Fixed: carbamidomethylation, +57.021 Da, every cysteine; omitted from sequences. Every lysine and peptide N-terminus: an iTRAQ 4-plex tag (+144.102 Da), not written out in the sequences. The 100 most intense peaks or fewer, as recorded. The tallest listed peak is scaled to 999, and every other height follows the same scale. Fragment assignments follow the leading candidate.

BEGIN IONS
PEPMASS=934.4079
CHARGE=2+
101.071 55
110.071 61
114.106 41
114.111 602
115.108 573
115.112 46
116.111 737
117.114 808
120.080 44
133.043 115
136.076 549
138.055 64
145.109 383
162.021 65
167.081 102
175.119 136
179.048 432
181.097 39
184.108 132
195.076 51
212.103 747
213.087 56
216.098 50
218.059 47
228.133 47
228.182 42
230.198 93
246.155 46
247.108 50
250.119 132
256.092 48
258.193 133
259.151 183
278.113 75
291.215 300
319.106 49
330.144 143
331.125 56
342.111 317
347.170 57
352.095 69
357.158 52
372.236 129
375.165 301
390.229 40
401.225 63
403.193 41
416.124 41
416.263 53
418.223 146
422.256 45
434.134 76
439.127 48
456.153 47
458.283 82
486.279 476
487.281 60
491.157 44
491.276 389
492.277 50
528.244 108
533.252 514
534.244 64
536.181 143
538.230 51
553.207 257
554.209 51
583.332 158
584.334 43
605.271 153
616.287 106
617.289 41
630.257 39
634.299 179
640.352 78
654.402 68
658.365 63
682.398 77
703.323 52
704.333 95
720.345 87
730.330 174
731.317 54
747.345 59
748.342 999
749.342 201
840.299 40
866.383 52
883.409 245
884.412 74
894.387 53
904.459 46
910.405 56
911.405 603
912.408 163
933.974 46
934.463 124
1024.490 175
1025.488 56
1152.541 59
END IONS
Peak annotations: 101.071 = immonium Q; 114.106 = tag reporter; 114.111 = tag reporter; 115.108 = tag reporter; 115.112 = tag reporter; 116.111 = tag reporter; 117.114 = tag reporter; 133.043 = immonium C(cam); 136.076 = immonium Y; 145.109 = tag ion; 179.048 = y1+; 184.108 = int. PN-CO; 212.103 = int. PN; 216.098 = int. TN; 230.198 = a1+; 250.119 = int. NY-CO; 258.193 = b1+; 278.113 = int. NY; 331.125 = int. DTN; 342.111 = y2+; 375.165 = int. YPN; 390.229 = a2+; 418.223 = b2+; 439.127 = y3-NH3+; 456.153 = y3+; 491.157 = int. CDTN; 533.252 = b3+; 536.181 = y4-NH3+; 538.230 = int. YPNY; 553.207 = y4+; 554.209 = y4+ isotope; 616.287 = b4-H2O+; 617.289 = b4-H2O+ isotope; 634.299 = b4+; 720.345 = a5+; 730.330 = b5-H2O+; 731.317 = b5-NH3+; 748.342 = b5+; 749.342 = b5+ isotope; 883.409 = a6+; 884.412 = a6+ isotope; 894.387 = b6-NH3+; 911.405 = b6+; 912.408 = b6+ isotope; 1024.490 = b7+; 1025.488 = b7+ isotope; 1152.541 = b8+
Match: ICDTNYIQYPNYC
Estimated probability: 99%
Elemental formula: C79[13C]3H118N19[15N]O26S2 | Monoisotopic mass: 1866.8039 Da | Precursor error: -1.4 ppm | Share of listed intensity explained: 70% | Bond coverage: 12 of 12 | Protein match: Acrosin-binding protein (Acrbp, Q3V140) | Protein positions: 473-485 | Cleavage: one end was not made by the enzyme | Stretches of unproven order: none

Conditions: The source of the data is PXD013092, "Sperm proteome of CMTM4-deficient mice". Taxonomy: Mus musculus. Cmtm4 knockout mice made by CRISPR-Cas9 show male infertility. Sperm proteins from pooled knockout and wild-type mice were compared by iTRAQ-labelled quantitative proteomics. Experimental condition: material: sperm; itraq mix: Cmtm4 knockout and wild type. Protein cleavage by trypsin. Instrument | Q Exactive.